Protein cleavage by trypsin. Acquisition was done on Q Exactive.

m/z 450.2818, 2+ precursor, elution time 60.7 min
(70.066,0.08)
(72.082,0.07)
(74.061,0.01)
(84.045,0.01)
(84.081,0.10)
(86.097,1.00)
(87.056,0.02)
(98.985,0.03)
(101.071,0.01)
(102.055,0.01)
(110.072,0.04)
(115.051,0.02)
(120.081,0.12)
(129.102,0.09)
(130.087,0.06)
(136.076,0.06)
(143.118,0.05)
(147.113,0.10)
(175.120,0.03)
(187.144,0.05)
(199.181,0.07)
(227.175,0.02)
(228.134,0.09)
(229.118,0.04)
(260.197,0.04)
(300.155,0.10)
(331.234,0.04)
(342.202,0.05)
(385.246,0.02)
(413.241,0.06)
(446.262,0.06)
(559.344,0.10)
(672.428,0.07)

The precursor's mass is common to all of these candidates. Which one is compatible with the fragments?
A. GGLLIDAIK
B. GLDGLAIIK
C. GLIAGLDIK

A
Match counts for b and y ions: 8 for A, 2 for B and 2 for C.

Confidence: near certain, 99%
Assignments: 84.081 imm K-NH3; 86.097 imm L/I; 87.056 a2; 115.051 b2; 129.102 y1-H2O; 130.087 y1-NH3; 147.113 y1; 199.181 internal LL-CO; 227.175 internal LL; 228.134 b3; 229.118 internal ID; 260.197 y2; 300.155 internal IDA; 331.234 y3; 342.202 internal LID; 413.241 internal LIDA; 446.262 y4; 559.344 y5; 672.428 y6